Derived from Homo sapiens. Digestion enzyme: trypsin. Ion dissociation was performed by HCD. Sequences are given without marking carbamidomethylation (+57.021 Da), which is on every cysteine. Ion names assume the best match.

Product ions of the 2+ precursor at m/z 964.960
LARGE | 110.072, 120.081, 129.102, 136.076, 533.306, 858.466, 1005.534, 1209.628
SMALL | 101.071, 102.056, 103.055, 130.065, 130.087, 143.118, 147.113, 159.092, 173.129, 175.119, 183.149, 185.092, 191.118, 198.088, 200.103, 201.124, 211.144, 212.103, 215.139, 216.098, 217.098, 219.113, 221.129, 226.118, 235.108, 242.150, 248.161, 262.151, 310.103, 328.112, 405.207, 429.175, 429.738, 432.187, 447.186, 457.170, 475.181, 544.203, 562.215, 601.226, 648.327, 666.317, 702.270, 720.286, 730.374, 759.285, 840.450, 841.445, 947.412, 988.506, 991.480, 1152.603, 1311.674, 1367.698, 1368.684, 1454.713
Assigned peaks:
mz,ion
147.113,y(1) +K
248.161,y(2) +T
533.306,y(4) +RE
648.327,y(5) +D
858.466,y(7) +PL
1005.534,y(8) +F
1152.603,y(9) +F
1209.628,y(10) +G
1367.698,y(12) +GT
1454.713,y(13) +S
328.112,b(3) +[-17.0265]-QDT
475.181,b(4) +F
562.215,b(5) +S
720.286,b(7) +GT
129.102,y(1)-18
130.087,y(1)-17
840.450,y(7)-18
841.445,y(7)-17
988.506,y(8)-17
310.103,b(3)-18
457.170,b(4)-18
544.203,b(5)-18
601.226,b(6)-18
702.270,b(7)-18
759.285,b(8)-18
447.186,a(4)
183.149,int PL-28
198.088,int GTG-18
211.144,int PL
216.098,int GTG
217.098,int FS-18
235.108,int FS
101.071,imm(Q)
102.056,imm(E)
120.081,imm(F)
ID: [-17.0265]-QDTFSGTGFFPLDRETK [very high]
Modifications: cyclisation to pyroglutamate on the N-terminus | Elemental formula: C87H125N21O29 | Calculated monoisotopic mass: 1927.8952 Da | Bond coverage: 11 of 16 | Source protein: Ubiquitin carboxyl-terminal hydrolase 15 (USP15, Q9Y4E8)